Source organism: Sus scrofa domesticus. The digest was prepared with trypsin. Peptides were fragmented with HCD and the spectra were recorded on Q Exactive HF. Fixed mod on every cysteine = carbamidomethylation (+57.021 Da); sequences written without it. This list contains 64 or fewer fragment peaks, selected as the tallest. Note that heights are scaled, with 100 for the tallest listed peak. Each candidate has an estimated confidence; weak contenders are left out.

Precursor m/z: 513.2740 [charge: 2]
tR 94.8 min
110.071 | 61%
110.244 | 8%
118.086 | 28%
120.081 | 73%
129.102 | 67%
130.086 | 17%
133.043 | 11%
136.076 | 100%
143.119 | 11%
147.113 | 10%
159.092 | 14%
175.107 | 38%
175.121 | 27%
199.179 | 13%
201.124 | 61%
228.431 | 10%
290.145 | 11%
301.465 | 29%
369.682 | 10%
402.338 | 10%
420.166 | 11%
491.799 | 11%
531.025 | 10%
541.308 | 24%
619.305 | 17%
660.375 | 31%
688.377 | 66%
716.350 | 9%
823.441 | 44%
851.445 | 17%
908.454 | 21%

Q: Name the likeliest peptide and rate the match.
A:
1. ERLAAFYGV	0.98

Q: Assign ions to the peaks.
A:
ion	m/z
y1+	118.086
imm F	120.081
imm Y	136.076
y2+	175.107
b5+	541.308
b6+	688.377
a7+	823.441
b7+	851.445
b8+	908.454

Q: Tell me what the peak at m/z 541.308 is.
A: mz=541.308; ion=b5+; description=the first 5 residues (ERLAA), charge 1+

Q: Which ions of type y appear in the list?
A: y1 and y2.

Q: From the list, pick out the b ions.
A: b5, b6, b7 and b8.

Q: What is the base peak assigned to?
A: Ion: imm Y. m/z: 136.076. Corresponds to the immonium ion of tyrosine.